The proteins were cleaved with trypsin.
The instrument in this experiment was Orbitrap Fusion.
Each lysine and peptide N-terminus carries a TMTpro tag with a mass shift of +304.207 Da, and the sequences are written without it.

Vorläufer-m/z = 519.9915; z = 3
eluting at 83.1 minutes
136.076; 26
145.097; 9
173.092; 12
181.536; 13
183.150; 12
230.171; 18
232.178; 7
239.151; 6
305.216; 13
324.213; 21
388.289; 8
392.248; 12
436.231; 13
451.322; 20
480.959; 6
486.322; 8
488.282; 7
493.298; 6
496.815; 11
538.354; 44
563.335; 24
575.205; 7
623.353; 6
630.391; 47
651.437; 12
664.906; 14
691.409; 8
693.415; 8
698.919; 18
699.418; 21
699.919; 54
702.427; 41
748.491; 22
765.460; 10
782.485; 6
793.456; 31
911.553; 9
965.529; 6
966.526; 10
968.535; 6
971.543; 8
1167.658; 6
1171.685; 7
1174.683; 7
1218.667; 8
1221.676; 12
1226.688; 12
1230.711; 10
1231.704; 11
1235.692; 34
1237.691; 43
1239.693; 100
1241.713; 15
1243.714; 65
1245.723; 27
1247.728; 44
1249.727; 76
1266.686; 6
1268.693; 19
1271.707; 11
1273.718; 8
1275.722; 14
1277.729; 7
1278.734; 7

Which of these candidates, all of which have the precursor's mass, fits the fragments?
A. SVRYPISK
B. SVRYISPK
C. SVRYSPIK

Candidate A: SVRYPISK.

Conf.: 0.99
Peak identities:
451.322  y1
538.354  y2
651.437  y3
748.491  y4
911.553  y5
392.248  b1
324.213  b3^2
630.391  b3-NH3
793.456  b4-NH3
136.076  Imm-Y
305.216  tag ion